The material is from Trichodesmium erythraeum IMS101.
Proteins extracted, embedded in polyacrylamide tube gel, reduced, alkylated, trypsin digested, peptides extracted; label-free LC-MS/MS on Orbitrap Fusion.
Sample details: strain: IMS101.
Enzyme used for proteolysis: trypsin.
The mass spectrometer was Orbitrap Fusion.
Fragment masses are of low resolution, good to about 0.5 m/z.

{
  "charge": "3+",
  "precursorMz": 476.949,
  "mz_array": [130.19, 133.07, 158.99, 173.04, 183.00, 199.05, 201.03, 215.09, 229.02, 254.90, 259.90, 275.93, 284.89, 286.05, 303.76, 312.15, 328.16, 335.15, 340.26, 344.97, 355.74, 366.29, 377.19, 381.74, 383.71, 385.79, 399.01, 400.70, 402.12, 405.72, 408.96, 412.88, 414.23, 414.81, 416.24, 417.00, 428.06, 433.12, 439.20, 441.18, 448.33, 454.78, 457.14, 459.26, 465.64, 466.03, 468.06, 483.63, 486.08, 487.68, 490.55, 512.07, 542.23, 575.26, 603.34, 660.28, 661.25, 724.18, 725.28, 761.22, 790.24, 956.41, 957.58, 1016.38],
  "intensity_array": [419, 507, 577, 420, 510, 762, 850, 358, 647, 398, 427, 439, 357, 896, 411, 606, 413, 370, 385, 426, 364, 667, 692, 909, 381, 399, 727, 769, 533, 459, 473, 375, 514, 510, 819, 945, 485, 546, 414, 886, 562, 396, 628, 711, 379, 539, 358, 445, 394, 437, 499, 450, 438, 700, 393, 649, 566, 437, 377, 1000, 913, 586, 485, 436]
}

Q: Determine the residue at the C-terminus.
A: Lysine, written K.

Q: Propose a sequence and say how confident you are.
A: ILDIGVGTGLLTEK (almost certain)

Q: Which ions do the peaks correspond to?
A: 761.22 [y7] | 199.05 [a2] | 459.26 [y9 2+] | 377.19 [y3] | 660.28 [y6] | 275.93 [y2] | 487.68 [y10 2+] | 603.34 [y5]